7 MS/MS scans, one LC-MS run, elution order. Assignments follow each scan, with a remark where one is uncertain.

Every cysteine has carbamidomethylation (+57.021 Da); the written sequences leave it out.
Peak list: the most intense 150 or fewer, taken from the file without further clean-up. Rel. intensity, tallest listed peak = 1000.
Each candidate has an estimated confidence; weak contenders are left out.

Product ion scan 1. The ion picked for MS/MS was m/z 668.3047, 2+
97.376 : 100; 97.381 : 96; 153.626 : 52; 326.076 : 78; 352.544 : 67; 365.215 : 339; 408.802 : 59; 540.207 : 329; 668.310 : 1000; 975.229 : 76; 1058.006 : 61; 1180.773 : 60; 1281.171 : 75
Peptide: NEDM(ox)LSHQFAK (0.60) / another sequence or form (0.40)
Marked peaks: 365.22 (y3)

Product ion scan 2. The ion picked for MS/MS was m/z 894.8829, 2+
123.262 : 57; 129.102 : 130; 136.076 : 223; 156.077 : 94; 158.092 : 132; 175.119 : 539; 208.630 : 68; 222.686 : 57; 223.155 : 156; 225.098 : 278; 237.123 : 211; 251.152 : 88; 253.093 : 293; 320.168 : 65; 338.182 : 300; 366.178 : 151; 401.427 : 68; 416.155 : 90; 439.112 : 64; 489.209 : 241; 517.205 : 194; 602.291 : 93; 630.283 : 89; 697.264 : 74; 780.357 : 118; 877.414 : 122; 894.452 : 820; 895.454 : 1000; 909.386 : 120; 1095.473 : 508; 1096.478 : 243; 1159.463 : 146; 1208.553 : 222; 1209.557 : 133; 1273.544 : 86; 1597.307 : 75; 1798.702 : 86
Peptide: TYDHLWEEM(ox)TEYR (0.90)
Modifications: oxidation on M9
Molecular formula: C79H109N19O27S
Order not shown by the fragments: T1-H4, W6-E11
Marked peaks: 136.08 (Imm-Y), 158.09 (y1-NH3), 175.12 (y1), 237.12 (a2), 320.17 (y2-H2O), 338.18 (y2), 366.18 (int DHL), 416.16 (int YDH), 489.21 (a4), 517.21 (b4), 602.29 (a5), 630.28 (b5), 1095.47 (y8-CH4SO), 1096.48 (y8-CH4SO 13C), 1159.46 (y8), 1208.55 (y9-CH4SO), 1209.56 (y9-CH4SO 13C)

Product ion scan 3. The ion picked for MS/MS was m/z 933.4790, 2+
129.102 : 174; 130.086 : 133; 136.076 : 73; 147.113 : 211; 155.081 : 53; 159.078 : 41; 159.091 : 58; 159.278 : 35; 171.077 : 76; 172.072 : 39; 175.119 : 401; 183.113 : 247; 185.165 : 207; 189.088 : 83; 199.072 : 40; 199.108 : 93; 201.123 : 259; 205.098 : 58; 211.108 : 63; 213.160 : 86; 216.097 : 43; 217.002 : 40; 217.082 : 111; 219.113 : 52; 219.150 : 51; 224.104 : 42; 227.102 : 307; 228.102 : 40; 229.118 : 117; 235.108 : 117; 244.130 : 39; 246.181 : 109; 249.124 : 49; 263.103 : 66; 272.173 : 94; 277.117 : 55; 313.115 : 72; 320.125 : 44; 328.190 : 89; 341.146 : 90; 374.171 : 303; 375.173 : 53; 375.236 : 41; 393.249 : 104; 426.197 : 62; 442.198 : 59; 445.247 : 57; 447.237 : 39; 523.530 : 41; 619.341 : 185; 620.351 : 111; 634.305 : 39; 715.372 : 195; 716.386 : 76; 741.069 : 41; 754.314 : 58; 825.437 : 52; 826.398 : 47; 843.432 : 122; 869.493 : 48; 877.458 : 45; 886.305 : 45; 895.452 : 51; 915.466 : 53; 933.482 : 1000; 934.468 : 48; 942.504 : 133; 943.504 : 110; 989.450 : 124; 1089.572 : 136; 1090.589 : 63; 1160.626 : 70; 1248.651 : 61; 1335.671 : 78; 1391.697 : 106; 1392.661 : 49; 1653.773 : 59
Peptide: VLDFGSSAFVQPNETVR (0.99)
Modifications: none
Molecular formula: C83H128N22O27
Source protein: Uncharacterized protein (CHLRE_13g564500v5, A0A2K3CZ84)
Protein positions: 200-216
Order not shown by the fragments: V1-L2, G5-S7, N13-E14, T15-V16
Marked peaks: 175.12 (y1), 185.17 (a2), 213.16 (b2), 320.13 (int DFG), 328.19 (b3), 341.15 (int PNE), 375.24 (y3), 442.20 (int PNET), 715.37 (y6), 825.44 (y7-H2O), 826.40 (y7-NH3), 843.43 (y7), 933.48 (prec^2+), 942.50 (y8), 943.50 (y8 13C), 1089.57 (y9), 1160.63 (y10), 1248.65 (b12), 1391.70 (y13), 1653.77 (y15)

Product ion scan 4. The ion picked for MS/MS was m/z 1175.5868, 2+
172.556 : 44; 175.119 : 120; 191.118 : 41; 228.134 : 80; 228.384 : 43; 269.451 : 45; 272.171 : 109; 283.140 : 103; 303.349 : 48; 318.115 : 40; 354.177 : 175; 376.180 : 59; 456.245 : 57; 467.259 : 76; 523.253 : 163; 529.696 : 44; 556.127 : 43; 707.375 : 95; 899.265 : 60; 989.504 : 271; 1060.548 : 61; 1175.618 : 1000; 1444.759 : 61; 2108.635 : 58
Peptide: GVAFSTNTGAPSSLAPGQAIFNDK (0.90)
Modifications: none
Molecular formula: C103H160N28O35
Source protein: Uncharacterized protein (CHLRE_02g105300v5, A8I471)
Protein positions: 6-29
Order not shown by the fragments: G1-A3, F4-A10, P11-L14, P16-Q18, A19-I20, N22-K24
Marked peaks: 228.13 (b3), 283.14 (int PGQ), 354.18 (int APGQ), 376.18 (y3), 456.25 (int PSSLA), 523.25 (y4), 707.38 (y6), 989.50 (y9), 1060.55 (y10), 1444.76 (y14)

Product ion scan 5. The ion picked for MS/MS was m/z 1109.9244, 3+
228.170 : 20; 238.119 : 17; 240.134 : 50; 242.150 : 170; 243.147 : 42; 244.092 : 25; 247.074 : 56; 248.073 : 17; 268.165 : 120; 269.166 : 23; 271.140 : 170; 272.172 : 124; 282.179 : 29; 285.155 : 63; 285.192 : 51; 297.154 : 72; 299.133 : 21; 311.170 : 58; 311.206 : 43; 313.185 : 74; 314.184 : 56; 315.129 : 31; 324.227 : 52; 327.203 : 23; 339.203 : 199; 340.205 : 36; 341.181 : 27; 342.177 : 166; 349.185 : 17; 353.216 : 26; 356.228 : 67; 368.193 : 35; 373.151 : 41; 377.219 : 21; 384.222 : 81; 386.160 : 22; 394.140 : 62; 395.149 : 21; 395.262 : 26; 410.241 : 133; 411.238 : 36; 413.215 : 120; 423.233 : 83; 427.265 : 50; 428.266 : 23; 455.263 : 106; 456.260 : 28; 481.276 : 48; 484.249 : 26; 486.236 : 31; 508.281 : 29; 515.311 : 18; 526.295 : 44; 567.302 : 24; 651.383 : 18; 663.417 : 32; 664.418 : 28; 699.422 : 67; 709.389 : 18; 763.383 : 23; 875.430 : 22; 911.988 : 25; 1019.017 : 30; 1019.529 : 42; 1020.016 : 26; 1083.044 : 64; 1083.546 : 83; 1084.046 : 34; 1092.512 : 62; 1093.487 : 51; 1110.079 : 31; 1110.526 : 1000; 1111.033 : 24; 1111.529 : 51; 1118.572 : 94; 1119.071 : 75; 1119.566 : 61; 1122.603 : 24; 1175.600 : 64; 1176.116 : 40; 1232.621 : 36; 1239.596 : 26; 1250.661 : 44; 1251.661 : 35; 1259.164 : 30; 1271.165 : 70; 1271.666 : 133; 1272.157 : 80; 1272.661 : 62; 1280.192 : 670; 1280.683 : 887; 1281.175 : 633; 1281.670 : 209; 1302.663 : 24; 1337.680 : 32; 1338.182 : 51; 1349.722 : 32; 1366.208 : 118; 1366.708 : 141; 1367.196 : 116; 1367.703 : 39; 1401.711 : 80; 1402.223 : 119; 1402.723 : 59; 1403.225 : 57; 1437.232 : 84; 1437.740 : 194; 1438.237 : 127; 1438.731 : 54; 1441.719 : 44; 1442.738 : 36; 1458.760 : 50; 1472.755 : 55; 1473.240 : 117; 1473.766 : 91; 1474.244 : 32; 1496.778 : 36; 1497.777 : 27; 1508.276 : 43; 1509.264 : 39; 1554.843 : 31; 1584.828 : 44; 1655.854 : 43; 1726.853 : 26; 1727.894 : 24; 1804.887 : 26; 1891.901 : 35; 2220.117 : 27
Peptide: LGAAAAAAGDPLLAQQSSYLSAASATAAEALSRPR (0.90)
Modifications: none
Molecular formula: C142H235N43O49
Source protein: Central apparatus associated protein C1a-86 (CHLRE_02g112100v5, Q45QX3)
Protein positions: 117-151
Order not shown by the fragments: L1-A3, P11-L13, Q16-L20, S21-E29, A30-L31, S32-R33, P34-R35
Marked peaks: 242.15 (b3), 244.09 (int AGD), 271.14 (int GAAA), 272.17 (y2), 285.16 (int AAAA), 285.19 (a4), 313.19 (b4), 315.13 (int AAGD), 324.23 (int PLL), 356.23 (a5), 384.22 (b5), 395.26 (int PLLA), 411.24 (y3-NH3), 427.27 (a6), 428.27 (a6 13C), 455.26 (b6), 508.28 (b7-H2O), 515.31 (y4), 526.30 (b7), 651.38 (int PLLAQQ), 699.42 (y6), 1019.02 (y20^2+), 1083.04 (y21^2+), 1083.55 (y21^2+ 13C), 1084.05 (y21^2+ 13C2), 1118.57 (y22^2+), 1119.07 (y22^2+ 13C), 1119.57 (y22^2+ 13C2), 1271.17 (y25-H2O^2+), 1271.67 (y25-NH3^2+), 1272.16 (y25-NH3^2+ 13C), 1272.66 (y25-NH3^2+ 13C2), 1280.19 (y25^2+), 1280.68 (y25^2+ 13C), 1281.18 (y25^2+ 13C2), 1281.67 (y25^2+ 13C3), 1337.68 (y26^2+), 1338.18 (y26^2+ 13C), 1366.21 (y27^2+), 1366.71 (y27^2+ 13C), 1401.71 (y28^2+), 1402.22 (y28^2+ 13C), 1402.72 (y28^2+ 13C2), 1403.23 (y28^2+ 13C3), 1437.23 (y29^2+), 1437.74 (y29^2+ 13C), 1438.24 (y29^2+ 13C2), 1438.73 (y29^2+ 13C3), 1441.72 (y15-NH3), 1458.76 (y15), 1472.76 (y30^2+), 1508.28 (y31^2+), 1804.89 (y18-NH3)

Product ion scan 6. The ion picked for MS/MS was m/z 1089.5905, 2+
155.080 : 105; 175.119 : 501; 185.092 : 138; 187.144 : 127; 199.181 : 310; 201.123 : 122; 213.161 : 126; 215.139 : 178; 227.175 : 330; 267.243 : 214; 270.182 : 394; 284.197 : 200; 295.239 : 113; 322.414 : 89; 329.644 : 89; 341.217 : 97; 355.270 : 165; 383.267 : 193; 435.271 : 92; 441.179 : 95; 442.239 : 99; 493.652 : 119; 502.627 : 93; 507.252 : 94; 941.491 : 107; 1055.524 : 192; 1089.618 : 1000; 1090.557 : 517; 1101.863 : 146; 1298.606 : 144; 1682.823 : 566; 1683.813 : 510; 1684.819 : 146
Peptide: LLVGLPSSINENSAANYLFR (0.90)
Modifications: none
Molecular formula: C98H156N26O30
Source protein: C-type lectin domain-containing protein (CHLRE_06g255200v5, A0A2K3DMC4)
Protein positions: 275-294
Order not shown by the fragments: V3-G4, P6-I9, N10-E11, S13-Y17, L18-F19
Marked peaks: 175.12 (y1), 185.09 (int PS), 199.18 (a2), 201.12 (int SI), 213.16 (int LV), 227.18 (b2), 270.18 (int LVG), 355.27 (a4), 383.27 (b4), 435.27 (y3), 941.49 (y8), 1055.52 (y9), 1298.61 (y11), 1682.82 (y15), 1683.81 (y15 13C), 1684.82 (y15 13C2)

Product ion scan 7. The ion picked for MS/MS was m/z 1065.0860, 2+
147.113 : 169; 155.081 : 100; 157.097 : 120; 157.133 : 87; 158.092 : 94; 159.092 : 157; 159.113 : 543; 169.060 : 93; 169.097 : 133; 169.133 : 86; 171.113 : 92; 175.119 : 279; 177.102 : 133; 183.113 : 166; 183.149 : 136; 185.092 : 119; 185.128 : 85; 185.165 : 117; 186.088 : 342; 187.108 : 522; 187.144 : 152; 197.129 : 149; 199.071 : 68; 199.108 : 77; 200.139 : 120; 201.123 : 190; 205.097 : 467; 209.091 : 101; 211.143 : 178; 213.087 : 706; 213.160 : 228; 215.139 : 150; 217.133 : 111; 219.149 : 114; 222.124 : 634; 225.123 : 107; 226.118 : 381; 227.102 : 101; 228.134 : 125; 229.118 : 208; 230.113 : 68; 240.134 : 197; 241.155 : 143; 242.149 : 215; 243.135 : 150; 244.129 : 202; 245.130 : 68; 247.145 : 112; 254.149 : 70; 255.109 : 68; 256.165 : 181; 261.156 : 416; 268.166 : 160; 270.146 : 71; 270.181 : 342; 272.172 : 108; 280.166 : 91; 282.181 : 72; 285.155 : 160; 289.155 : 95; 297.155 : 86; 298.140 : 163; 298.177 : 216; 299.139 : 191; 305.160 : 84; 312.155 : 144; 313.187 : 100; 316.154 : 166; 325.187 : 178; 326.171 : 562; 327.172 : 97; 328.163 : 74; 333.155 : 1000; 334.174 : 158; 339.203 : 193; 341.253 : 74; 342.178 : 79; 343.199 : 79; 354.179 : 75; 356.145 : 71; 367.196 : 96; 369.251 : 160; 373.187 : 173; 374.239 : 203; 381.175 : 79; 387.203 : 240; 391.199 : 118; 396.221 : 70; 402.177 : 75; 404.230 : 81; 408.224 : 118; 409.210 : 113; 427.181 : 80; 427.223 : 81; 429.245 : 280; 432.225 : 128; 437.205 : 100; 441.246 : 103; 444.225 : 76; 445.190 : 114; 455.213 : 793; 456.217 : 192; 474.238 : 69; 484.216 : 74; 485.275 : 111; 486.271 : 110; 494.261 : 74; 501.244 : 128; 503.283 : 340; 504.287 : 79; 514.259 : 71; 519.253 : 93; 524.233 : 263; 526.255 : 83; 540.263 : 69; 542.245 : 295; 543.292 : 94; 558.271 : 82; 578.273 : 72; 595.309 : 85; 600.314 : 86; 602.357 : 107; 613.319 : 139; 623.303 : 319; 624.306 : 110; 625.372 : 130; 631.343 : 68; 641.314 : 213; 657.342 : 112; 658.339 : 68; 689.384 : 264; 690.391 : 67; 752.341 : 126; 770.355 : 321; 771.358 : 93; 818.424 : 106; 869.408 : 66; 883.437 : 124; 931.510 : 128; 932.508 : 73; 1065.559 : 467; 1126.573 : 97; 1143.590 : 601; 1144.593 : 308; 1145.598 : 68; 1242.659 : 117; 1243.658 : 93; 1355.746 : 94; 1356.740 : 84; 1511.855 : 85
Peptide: SVFGQVGVLVPDIESVELNK (0.99)
Modifications: none
Molecular formula: C96H157N23O31
Source protein: Pyruvate kinase (CHLRE_05g234700v5, A0A2K3DST4)
Protein positions: 1154-1173
Order not shown by the fragments: S1-V2, V6-V8, P11-D12
Marked peaks: 147.11 (y1), 159.11 (a2), 169.10 (b2-H2O), 187.11 (b2), 244.13 (y2-NH3), 245.13 (y2-NH3 13C), 256.17 (int VGV), 261.16 (y2), 270.18 (int GVL), 285.16 (int GQV), 312.16 (int VPD), 326.17 (int PDI), 327.17 (int PDI 13C), 333.16 (int FGQ), 334.17 (b3), 342.18 (int GQVG), 369.25 (int VGVL), 373.19 (b4-H2O), 374.24 (y3), 391.20 (b4), 432.23 (int VFGQ), 445.19 (int DIES), 455.21 (int PDIE), 456.22 (int PDIE 13C), 485.28 (y4-H2O), 501.24 (b5-H2O), 503.28 (y4), 504.29 (y4 13C), 519.25 (b5), 542.25 (int PDIES), 600.31 (b6-H2O), 602.36 (y5), 613.32 (y11-NH3^2+), 641.31 (int PDIESV), 657.34 (b7-H2O), 689.38 (y6), 690.39 (y6 13C), 818.42 (y7), 931.51 (y8), 932.51 (y8 13C), 1126.57 (y10-NH3), 1143.59 (y10), 1144.59 (y10 13C), 1145.60 (y10 13C2), 1242.66 (y11), 1243.66 (y11 13C), 1355.75 (y12), 1356.74 (y12 13C)

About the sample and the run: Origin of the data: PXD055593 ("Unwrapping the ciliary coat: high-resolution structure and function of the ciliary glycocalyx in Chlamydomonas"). The sample material stems from Chlamydomonas reinhardtii. The proteins were cleaved with trypsin. Fragment spectra were generated by HCD and measured on Q Exactive HF.